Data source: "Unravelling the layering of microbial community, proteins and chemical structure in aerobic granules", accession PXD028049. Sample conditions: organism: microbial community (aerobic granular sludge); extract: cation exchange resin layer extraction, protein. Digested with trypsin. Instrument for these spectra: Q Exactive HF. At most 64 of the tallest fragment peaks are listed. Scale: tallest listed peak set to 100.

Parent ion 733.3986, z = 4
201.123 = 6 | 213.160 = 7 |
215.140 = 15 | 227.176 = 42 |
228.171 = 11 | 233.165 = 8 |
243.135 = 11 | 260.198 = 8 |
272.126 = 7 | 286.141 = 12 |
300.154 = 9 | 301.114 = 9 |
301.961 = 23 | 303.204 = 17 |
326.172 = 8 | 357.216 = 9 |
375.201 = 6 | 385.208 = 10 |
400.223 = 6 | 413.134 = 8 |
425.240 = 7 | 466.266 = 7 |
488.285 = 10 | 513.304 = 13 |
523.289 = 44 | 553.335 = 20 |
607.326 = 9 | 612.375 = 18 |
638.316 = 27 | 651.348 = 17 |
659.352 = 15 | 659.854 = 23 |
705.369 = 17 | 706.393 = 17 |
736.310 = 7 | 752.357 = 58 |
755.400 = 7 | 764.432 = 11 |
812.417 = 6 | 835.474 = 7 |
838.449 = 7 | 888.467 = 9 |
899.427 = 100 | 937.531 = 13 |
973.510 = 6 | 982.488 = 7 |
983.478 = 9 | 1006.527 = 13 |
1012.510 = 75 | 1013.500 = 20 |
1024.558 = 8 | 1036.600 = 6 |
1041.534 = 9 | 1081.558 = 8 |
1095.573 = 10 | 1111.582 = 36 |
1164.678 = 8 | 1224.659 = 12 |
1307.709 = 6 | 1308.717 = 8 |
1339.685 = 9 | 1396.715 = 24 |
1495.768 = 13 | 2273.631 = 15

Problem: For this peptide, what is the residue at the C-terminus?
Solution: Lysine [K].

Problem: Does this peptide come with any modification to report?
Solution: No, there is none to report.

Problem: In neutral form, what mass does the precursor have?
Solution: Evaluating 4 × (m/z − 1.00728) gives 2929.565 Da.

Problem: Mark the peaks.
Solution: 303.204 [y3+]; 466.266 [y4+]; 523.289 [y5+]; 638.316 [y6+]; 752.357 [y7+]; 899.427 [y8+]; 1012.510 [y9+]; 1111.582 [y10+]; 1224.659 [y11+]; 1339.685 [y12+]; 1396.715 [y13+]; 1495.768 [y14+]; 1024.558 [y19++]; 227.176 [b2+]; 755.400 [b7+]; 1307.709 [b12+]; 228.171 [y2-H2O+]; 213.160 [internal IV]; 215.140 [internal LE-CO]; 243.135 [internal LE]; 272.126 [internal VGD]; 286.141 [internal GEV]; 301.114 [internal ENG]; 326.172 [internal PLD]; 357.216 [internal EVK]; 375.201 [internal IFN]; 385.208 [internal VGDI]; 400.223 [internal KVGD]; 425.240 [internal PLDV]; 553.335 [internal PLDVK]; 1308.717 [b12+ iso1]

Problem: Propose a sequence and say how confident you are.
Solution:
  ILENGEVKPLDVKVGDIVIFNDGYGVK (very likely, 90%)